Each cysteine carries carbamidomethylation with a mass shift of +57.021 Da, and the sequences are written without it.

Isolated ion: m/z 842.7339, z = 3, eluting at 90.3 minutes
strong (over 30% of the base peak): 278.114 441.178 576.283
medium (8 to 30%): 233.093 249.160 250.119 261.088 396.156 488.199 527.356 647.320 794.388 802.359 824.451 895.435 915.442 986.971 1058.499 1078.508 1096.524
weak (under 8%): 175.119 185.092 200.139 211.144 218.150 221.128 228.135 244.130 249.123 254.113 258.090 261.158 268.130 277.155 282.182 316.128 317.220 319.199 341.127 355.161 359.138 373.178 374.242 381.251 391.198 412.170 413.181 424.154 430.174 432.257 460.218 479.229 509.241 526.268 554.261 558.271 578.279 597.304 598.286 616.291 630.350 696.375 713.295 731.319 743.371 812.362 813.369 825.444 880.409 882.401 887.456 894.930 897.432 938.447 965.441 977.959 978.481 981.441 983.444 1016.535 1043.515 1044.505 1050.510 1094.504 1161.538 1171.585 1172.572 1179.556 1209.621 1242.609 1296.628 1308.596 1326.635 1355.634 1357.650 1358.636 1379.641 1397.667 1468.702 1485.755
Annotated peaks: int PS 185.09, y2-H2O 200.14, int LP 211.14, y2 218.15, int TF-CO 221.13, int DK 244.13, int TF 249.12, int YL-CO 249.16, a2 250.12, int PC 258.09, b2-NH3 261.09, int YL 277.16, b2 278.11, y3 319.20, int PCT-H2O 341.13, int PCT 359.14, int NYL 391.20, a3 413.18, b3-NH3 424.15, int APCT 430.17, b3 441.18, y4 479.23, int PSSTD 488.20, a4 526.27, b4 554.26, y5-H2O 558.27, y5 576.28, int PSSTDK 616.29, y6 647.32, y13++ 743.37, y7 794.39, y16++ 894.93, y8 895.44, y17++ 938.45, y18-H2O++ 977.96, y18++ 986.97, y19++ 1043.52, y9 1058.50, y10 1171.59, y12 1357.65, b13 1468.70, y13 1485.76
Match: YNYLPSSTDKDALYTFAPCTAK
ID confidence: confident
Calculated mass: 2525.1784 Da
Explained intensity: 63%
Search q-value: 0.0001
Taxon: Bombyx mori
Order taken from the database: Y1-N2, S7-D9, D11-A12, A21-K22

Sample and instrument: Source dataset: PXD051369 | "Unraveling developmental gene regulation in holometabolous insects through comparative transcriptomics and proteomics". Sample from Bombyx mori. Conditions of this sample: material: whole animal; time: egg, freshly laid (white); stage: egg. Protease used: trypsin. Acquisition: HCD on Orbitrap Exploris 480.